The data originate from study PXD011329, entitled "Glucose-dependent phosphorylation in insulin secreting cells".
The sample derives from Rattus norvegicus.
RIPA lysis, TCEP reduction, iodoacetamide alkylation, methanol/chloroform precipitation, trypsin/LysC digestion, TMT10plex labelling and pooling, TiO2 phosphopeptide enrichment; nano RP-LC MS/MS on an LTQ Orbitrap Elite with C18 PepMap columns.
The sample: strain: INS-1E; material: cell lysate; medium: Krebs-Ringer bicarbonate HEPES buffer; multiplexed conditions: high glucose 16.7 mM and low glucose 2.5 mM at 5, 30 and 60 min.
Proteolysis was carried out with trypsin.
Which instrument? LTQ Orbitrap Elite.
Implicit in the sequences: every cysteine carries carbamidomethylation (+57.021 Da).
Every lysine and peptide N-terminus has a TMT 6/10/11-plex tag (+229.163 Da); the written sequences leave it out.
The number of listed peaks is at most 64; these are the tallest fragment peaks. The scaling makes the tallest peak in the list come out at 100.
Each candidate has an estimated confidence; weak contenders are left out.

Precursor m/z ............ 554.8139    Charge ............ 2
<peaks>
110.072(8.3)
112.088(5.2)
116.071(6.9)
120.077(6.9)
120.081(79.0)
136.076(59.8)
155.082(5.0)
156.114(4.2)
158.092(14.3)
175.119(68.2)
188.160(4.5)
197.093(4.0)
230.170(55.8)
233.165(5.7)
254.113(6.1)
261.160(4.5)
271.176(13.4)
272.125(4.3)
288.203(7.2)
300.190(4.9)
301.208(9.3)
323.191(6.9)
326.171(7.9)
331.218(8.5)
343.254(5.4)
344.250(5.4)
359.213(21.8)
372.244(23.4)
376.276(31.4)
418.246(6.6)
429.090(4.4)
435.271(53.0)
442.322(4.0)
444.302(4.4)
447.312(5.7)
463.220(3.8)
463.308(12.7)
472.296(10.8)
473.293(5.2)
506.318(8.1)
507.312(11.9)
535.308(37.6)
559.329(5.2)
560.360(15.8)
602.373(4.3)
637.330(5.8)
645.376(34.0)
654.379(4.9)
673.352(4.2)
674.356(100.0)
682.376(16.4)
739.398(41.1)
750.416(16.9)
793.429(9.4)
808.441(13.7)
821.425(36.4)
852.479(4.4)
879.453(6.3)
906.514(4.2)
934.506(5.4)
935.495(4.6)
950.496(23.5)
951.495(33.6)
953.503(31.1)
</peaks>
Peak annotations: immonium R-NH3 = 112.088; immonium F = 120.081; y1-NH3 = 158.092; y1 = 175.119; cleaved tag = 230.170; FL-CO internal = 233.165; FL internal = 261.160; y2-NH3 = 271.176; y2 = 288.203; a1 = 331.218; b1 = 359.213; y3-NH3 = 418.246; y3 = 435.271; a2 = 444.302; LSDF internal = 463.220; b2 = 472.296; b3 = 559.329; y5 = 637.330; b4 = 674.356; y6 = 750.416; a5 = 793.429; b5 = 821.425; a6 = 906.514; b6 = 934.506
Ranking:
1. ELSDFLR (prob. 99%)
Theoretical neutral mass: 1107.6127 Da
Error: +0.5 ppm
Explained intensity: 51%
Protein's organism: Rattus norvegicus
Order not fixed by the main ion series: none